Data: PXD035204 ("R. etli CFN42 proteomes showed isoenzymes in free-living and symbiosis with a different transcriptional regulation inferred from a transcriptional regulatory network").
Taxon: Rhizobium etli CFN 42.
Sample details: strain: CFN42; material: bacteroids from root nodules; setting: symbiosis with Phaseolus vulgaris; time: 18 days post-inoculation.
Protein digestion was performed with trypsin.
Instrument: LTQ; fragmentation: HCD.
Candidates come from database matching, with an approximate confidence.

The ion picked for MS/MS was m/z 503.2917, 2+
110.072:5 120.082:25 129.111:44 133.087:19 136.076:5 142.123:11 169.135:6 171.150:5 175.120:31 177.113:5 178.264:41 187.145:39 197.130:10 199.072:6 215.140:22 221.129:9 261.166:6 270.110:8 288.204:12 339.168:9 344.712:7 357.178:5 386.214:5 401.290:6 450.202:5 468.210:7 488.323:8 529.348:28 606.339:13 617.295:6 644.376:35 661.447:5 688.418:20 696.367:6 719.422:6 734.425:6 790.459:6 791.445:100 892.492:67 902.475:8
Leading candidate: ITFDQLIR, 99%
Theoretical neutral mass: 1004.5655 Da | Precursor mass error: +3.3 ppm
Fragment annotation:
175.120,y1
288.204,y2
401.290,y3
529.348,y4
644.376,y5
791.445,y6
892.492,y7
215.140,b2
197.130,b2-H2O
187.145,a2
357.178,DQL internal
120.082,immonium F